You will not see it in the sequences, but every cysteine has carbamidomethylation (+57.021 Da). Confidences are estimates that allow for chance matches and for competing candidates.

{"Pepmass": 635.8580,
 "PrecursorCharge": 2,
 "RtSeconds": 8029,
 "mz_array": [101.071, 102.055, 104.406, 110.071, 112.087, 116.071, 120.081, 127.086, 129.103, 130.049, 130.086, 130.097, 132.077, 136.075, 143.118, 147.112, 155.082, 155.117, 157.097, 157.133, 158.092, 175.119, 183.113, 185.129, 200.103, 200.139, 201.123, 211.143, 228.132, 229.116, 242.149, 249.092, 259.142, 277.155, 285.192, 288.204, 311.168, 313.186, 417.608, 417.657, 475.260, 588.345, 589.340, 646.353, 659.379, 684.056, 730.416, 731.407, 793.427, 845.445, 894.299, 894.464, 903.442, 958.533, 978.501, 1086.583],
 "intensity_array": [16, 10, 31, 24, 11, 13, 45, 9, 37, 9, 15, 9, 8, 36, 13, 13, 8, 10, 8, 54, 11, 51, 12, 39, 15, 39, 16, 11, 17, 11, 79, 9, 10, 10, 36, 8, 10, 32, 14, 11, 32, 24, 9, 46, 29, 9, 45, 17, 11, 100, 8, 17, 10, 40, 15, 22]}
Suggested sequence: LAGAIDAAIAQTR
Probability correct: 99%
Calculated mass: 1269.7041 Da
Intensity explained: 54%
Backbone bonds with an ion: 9 of 12
From protein: Aminotransferase, class III (L490_3054, A0ABR4RB71)
Protein positions: 433-445
Order not shown by the fragments: L1-A2, A10-T12
Peak annotations: 101.07 (immonium Q), 112.09 (immonium R-NH3), 157.13 (a2), 158.09 (y1-NH3), 175.12 (y1), 185.13 (b2), 200.10 (internal-AQ), 201.12 (internal-ID-CO), 229.12 (internal-ID), 242.15 (b3), 259.14 (y2-NH3), 285.19 (a4), 313.19 (b4), 475.26 (y4), 588.35 (y5), 659.38 (y6), 730.42 (y7), 845.45 (y8), 958.53 (y9), 1086.58 (y11)

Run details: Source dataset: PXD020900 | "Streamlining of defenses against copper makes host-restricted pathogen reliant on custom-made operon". Taxon: Bordetella bronchiseptica. Experimental condition: material: cells; medium: Stainer-Scholte medium. Digestion protease: trypsin. The peptides were measured on Q Exactive.